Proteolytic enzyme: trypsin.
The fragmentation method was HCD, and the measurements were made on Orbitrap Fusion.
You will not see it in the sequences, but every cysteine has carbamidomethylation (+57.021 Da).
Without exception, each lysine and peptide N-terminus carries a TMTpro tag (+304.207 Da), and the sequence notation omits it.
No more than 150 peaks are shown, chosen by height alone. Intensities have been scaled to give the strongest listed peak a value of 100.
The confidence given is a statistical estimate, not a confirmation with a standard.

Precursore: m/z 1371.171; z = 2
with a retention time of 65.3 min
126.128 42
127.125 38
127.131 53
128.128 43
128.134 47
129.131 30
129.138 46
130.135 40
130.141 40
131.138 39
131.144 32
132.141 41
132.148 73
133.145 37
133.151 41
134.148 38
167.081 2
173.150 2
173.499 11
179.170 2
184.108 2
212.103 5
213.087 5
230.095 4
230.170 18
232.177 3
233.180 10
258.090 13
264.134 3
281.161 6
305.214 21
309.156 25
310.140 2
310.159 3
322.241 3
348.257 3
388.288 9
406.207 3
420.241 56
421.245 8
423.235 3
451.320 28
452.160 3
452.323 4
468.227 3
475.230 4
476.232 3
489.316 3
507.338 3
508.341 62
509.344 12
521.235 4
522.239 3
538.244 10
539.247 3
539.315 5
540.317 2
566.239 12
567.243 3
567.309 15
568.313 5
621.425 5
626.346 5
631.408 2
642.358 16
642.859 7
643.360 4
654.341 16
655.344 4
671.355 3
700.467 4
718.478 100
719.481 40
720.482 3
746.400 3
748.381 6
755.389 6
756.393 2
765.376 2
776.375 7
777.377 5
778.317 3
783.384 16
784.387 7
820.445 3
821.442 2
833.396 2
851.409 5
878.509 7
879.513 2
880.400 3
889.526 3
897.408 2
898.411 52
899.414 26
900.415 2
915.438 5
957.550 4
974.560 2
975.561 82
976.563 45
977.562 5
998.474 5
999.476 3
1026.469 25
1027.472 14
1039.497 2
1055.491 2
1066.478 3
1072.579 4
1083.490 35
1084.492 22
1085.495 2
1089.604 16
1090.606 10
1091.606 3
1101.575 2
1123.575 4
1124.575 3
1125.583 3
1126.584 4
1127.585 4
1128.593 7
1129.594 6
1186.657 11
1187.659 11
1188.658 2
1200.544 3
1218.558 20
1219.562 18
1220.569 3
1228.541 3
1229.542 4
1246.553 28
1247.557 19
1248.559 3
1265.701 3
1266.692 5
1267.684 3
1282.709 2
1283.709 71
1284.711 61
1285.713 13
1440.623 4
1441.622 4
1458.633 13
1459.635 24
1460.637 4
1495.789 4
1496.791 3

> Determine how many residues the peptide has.
The peptide has 19 residues.

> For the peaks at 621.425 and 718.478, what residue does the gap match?
The separation is 97.053, consistent with proline (P) at residue mass 97.053.

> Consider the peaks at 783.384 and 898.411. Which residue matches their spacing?
Delta = 115.027; match: aspartate (D) (residue mass 115.027).

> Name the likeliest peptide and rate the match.
DFSEDQGYPDPPNPCPLGK - 99%

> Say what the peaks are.
reporter = 126.128, reporter = 127.125, reporter = 127.131, reporter = 128.128, reporter = 128.134, reporter = 129.131, reporter = 129.138, reporter = 130.135, reporter = 130.141, reporter = 131.138, reporter = 131.144, reporter = 132.141, reporter = 132.148, reporter = 133.145, reporter = 133.151, reporter = 134.148, int(PN-CO) = 184.108, int(PN) = 212.103, int(PD) = 213.087, int(PC-CO) = 230.095, int(PC) = 258.090, tag ion = 305.214, int(PPN) = 309.156, int(PDP) = 310.140, int(PPN) iso1 = 310.159, int(PPNP) = 406.207, b1+ = 420.241, b1+ iso1 = 421.245, y1+ = 451.320, y1+ iso1 = 452.323, int(PCPL) = 468.227, y2+ = 508.341, y2+ iso1 = 509.344, int(PDPPN) = 521.235, int(PDPPN) iso1 = 522.239, a2+ = 539.315, a2+ iso1 = 540.317, int(PPNPC) = 566.239, int(PPNPC) iso1 = 567.243, b2+ = 567.309, b2+ iso1 = 568.313, y3+ = 621.425, a3+ = 626.346, y9++ = 642.358, y9++ iso1 = 642.859, y9++ iso2 = 643.360, b3+ = 654.341, b3+ iso1 = 655.344, y4-H2O+ = 700.467, y4+ = 718.478, y4+ iso1 = 719.481, y4+ iso2 = 720.482, a4+ = 755.389, a4+ iso1 = 756.393, b4-H2O+ = 765.376, b4+ = 783.384, b4+ iso1 = 784.387, y5+ = 878.509, y5+ iso1 = 879.513, b5-H2O+ = 880.400, b5+ = 898.411, b5+ iso1 = 899.414, b5+ iso2 = 900.415, y6+ = 975.561, y6+ iso1 = 976.563, y6+ iso2 = 977.562, a6+ = 998.474, a6+ iso1 = 999.476, b6+ = 1026.469, b6+ iso1 = 1027.472, a7+ = 1055.491, y7-NH3+ = 1072.579, b7+ = 1083.490, b7+ iso1 = 1084.492, b7+ iso2 = 1085.495, y7+ = 1089.604, y7+ iso1 = 1090.606, y7+ iso2 = 1091.606, y8+ = 1186.657, y8+ iso1 = 1187.659, y8+ iso2 = 1188.658, a8+ = 1218.558, a8+ iso1 = 1219.562, a8+ iso2 = 1220.569, b8-H2O+ = 1228.541, b8-H2O+ iso1 = 1229.542, b8+ = 1246.553, b8+ iso1 = 1247.557, b8+ iso2 = 1248.559, y9-NH3+ = 1266.692, y9-NH3+ iso1 = 1267.684, y9+ = 1283.709, y9+ iso1 = 1284.711, y9+ iso2 = 1285.713, b10-H2O+ = 1440.623, b10-H2O+ iso1 = 1441.622, b10+ = 1458.633, y11+ = 1495.789, y11+ iso1 = 1496.791

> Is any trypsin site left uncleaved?
No missed cleavages.

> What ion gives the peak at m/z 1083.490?
m/z 1083.490 is assigned as b7+, that is, the first 7 residues (DFSEDQG), charge 1+.

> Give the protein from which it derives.
Neuroendocrine protein 7B2 (Scg5, P27682), residues 104 to 122.

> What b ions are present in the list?
b1, b2, b3, b4, b5, b6, b7, b8 and b10.